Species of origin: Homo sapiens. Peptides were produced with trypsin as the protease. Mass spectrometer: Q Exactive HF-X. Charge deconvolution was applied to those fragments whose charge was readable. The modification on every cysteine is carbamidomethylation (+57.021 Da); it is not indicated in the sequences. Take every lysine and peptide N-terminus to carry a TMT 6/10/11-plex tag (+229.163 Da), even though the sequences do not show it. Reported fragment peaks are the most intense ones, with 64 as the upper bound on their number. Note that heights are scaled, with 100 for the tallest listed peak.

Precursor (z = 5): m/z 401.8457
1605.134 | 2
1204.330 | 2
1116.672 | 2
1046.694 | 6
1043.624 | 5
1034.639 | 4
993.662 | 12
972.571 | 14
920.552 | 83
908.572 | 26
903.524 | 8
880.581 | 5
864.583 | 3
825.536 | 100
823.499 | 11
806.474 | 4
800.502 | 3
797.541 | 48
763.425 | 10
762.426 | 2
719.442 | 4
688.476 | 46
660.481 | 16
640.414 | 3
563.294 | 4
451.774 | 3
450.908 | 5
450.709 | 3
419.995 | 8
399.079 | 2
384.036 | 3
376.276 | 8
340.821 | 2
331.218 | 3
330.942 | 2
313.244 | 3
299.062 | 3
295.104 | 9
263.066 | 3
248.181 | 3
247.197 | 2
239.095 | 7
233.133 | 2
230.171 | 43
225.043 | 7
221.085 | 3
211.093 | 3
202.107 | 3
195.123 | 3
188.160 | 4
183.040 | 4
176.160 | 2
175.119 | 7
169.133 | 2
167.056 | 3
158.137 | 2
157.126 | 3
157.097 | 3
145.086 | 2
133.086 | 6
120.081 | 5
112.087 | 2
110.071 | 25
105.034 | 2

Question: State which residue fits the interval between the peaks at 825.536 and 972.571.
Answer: Gap of 147.035 observed, consistent with residue mass 147.035 for methionine (M) with oxidation.

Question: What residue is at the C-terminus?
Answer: Lysine, K.

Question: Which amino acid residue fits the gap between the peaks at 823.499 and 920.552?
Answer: The gap is 97.053, which matches proline (P), residue mass 97.053.

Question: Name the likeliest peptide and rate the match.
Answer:
1. TKHM[Oxidation]LPSGFRK, high, 99%

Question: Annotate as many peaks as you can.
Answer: 110.071 imm. H | 112.087 imm. R-NH3 | 120.081 imm. F | 230.171 intact tag | 331.218 b1 | 376.276 y1 | 451.774 y6-H2O++ | 660.481 a2 | 688.476 b2 | 719.442 y4-NH3 | 797.541 a3 | 806.474 y5-NH3 | 823.499 y5 | 825.536 b3 | 903.524 y6-NH3 | 908.572 b4-CH4SO | 920.552 y6 | 972.571 b4 | 1116.672 y8-CH4SO

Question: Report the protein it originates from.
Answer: Large ribosomal subunit protein eL32 (RPL32, P62910), residues 66 to 76.